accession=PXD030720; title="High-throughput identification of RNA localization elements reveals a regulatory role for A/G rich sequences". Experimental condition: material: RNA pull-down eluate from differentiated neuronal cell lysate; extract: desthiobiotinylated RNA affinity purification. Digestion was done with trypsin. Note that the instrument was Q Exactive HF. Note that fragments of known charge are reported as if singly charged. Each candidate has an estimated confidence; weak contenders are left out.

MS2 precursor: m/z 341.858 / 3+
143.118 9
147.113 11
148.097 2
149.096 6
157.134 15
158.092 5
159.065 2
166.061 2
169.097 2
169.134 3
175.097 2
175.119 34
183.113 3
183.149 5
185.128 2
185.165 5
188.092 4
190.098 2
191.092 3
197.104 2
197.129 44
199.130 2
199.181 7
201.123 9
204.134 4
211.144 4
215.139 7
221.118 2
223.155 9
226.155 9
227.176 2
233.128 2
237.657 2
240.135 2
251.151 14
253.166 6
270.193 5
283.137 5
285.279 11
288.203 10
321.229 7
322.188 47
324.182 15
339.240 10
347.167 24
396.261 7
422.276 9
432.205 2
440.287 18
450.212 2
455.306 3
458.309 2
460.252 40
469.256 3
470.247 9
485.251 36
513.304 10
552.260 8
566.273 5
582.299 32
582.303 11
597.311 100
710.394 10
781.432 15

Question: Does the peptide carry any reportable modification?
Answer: No.

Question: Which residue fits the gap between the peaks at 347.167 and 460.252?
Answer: Delta = 113.085; match: leucine or isoleucine (L/I) (residue mass 113.084).

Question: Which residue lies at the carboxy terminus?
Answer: Arginine, i.e. R.

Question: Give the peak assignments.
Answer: 175.119 is y1 +R; 347.167 is y3 +GD; 460.252 is y4 +I; 597.311 is y5 +H; 710.394 is y6 +I; 781.432 is y7 +A; 158.092 is y1-NH3; 215.139 is a2; 322.188 is AIH internal

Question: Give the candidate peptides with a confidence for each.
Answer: EIAIHIGDR
Confidence in the match: 99%
Close rivals: n/a

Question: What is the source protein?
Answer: Cytoskeleton-associated protein 5 (Ckap5, A2AGT5), residues 1370 to 1378.